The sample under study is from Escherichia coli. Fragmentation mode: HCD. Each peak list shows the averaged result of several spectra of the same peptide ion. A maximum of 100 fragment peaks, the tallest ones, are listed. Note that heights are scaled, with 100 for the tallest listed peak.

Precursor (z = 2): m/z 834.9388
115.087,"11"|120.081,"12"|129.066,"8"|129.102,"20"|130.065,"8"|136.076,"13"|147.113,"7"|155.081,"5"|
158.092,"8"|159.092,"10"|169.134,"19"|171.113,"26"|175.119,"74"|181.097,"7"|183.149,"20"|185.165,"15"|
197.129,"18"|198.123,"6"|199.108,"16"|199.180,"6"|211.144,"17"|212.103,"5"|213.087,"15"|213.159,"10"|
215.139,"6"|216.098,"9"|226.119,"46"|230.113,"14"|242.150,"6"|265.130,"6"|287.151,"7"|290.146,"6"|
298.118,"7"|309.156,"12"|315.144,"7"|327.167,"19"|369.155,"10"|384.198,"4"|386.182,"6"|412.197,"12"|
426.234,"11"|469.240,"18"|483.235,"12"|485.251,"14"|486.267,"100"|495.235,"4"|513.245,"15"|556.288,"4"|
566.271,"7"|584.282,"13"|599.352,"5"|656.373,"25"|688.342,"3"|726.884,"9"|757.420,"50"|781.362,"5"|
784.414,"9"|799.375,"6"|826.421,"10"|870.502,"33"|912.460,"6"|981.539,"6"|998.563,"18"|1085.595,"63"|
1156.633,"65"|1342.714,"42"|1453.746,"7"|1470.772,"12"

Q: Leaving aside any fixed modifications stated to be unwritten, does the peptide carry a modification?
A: No modification to report.

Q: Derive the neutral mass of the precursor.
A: 1667.863 Da = 2 × (m/z − 1.00728).

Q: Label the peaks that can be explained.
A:
m/z 175.119: y(1) +R
m/z 290.146: y(2) +D
m/z 486.267: y(4) +PV
m/z 599.352: y(5) +I
m/z 656.373: y(6) +G
m/z 757.420: y(7) +T
m/z 870.502: y(8) +I
m/z 998.563: y(9) +Q
m/z 1085.595: y(10) +S
m/z 1156.633: y(11) +A
m/z 1342.714: y(12) +W
m/z 1470.772: y(13) +Q
m/z 784.414: y(14)++ +P
m/z 199.108: b(2) +TP
m/z 327.167: b(3) +Q
m/z 513.245: b(4) +W
m/z 584.282: b(5) +A
m/z 799.375: b(7) +SQ
m/z 912.460: b(8) +I
m/z 158.092: y(1)-NH3
m/z 469.240: y(4)-NH3
m/z 981.539: y(9)-NH3
m/z 1453.746: y(13)-NH3
m/z 726.884: y(13)-H2O++
m/z 181.097: b(2)-H2O
m/z 309.156: b(3)-H2O
m/z 495.235: b(4)-H2O
m/z 566.271: b(5)-H2O
m/z 781.362: b(7)-H2O
m/z 171.113: a(2)
m/z 485.251: a(4)
m/z 556.288: a(5)
m/z 826.421: p-NH3++
m/z 169.134: internal PV-CO
m/z 183.149: internal IP-CO
m/z 197.129: internal PV
m/z 198.123: internal PQ-CO
m/z 211.144: internal IP
m/z 215.139: internal IT
m/z 216.098: internal SQ
m/z 226.119: internal PQ
m/z 242.150: internal QI
m/z 287.151: internal QW-CO
m/z 315.144: internal QW
m/z 386.182: internal QWA
m/z 412.197: internal PQW
m/z 483.235: internal PQWA
m/z 159.092: imm W

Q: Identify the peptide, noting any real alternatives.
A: TPQWASQITGIPVDR - almost certain

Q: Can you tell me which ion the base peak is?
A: At m/z 486.267 the ion is y(4), which denotes the last 4 residues (PVDR), charge 1+.

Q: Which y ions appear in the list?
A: y1, y2, y4, y5, y6, y7, y8, y9, y10, y11, y12, y13 and y14.